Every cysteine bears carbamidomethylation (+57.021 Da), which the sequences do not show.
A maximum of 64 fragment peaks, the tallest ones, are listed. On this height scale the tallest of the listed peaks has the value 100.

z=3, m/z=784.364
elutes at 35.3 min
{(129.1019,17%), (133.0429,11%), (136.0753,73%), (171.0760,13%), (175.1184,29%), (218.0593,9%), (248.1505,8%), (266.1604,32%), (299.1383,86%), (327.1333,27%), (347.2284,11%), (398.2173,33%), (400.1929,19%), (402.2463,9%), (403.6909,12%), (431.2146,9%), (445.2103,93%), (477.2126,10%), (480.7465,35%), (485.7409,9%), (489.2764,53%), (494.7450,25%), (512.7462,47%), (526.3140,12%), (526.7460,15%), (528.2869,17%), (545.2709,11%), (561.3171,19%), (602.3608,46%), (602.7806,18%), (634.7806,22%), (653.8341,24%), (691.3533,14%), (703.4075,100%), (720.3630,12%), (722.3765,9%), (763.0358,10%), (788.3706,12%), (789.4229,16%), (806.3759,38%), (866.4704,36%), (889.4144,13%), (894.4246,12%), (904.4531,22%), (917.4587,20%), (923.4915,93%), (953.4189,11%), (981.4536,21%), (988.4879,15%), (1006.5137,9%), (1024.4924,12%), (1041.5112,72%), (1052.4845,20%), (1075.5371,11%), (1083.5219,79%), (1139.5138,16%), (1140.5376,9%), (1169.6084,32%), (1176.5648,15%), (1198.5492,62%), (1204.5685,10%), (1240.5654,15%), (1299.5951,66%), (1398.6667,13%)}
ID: RNEKYDM[+15.9949]VTDCGYTISQVR (prob. 99%)
PTMs: oxidation on M7 | From protein: Olfactomedin-like protein 3 (OLFML3, Q9NRN5) | Residues: 125-143 | Taxon: Homo sapiens | Order not fixed by the main ion series: R1-E3, Q17-V18
Matched peaks: 133.0429 Imm-C(cam) | 136.0753 Imm-Y | 175.1184 y1+ | 218.0593 CG internal | 400.1929 b3+ | 402.2463 y3+ | 403.6909 b6++ | 477.2126 b7++ | 489.2764 y4+ | 526.7460 b8++ | 528.2869 b4+ | 602.3608 y5+ | 634.7806 b10++ | 691.3533 b5+ | 703.4075 y6+ | 788.3706 b6-H2O+ | 806.3759 b6+ | 866.4704 y7+ | 889.4144 b7-CH4SO+ | 923.4915 y8+ | 953.4189 b7+ | 988.4879 b8-CH4SO+ | 1052.4845 b8+ | 1083.5219 y9+ | 1198.5492 y10+ | 1299.5951 y11+ | 1398.6667 y12+

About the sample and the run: The sample was sourced from Homo sapiens. Sample conditions: clinical group: histologically normal; time: fetal; material: heart; extract: basic reversed-phase peptide fractionation; method: basic reversed-phase fractionation, LTQ Orbitrap Elite; fraction: 25. The digest was prepared with trypsin. Spectra were acquired by HCD fragmentation.